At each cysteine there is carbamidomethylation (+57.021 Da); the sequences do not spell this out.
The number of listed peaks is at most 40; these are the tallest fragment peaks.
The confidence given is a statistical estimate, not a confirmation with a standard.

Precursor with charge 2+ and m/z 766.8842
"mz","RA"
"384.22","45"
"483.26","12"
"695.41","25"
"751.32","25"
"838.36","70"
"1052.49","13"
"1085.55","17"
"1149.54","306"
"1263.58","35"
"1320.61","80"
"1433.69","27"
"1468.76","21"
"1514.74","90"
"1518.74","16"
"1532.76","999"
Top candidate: VLGNPK(+86.04)SDEM(+15.99)NVK [90%]
Error: -0.9 ppm | Matched intensity: 93% | Source protein: Myosin light polypeptide 6 (Myl6, Q60605) | Protein positions: 51-63 | Species: Mus musculus
Fragment assignments:
- 384.22: b4
- 483.26: int GNPK(+86.04)
- 695.41: b6
- 751.32: y6
- 838.36: y7
- 1052.49: y8
- 1085.55: y9-CH4SO
- 1149.54: y9
- 1263.58: y10
- 1320.61: y11
- 1433.69: y12
- 1532.76: parent

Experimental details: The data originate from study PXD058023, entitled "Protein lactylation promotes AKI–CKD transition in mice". The specimen is from Mus musculus. Recorded for this sample: material: kidney. Protease used: trypsin. Spectra were acquired on timsTOF Pro. Fragment peaks have been charge-reduced to 1+ wherever their charge could be determined.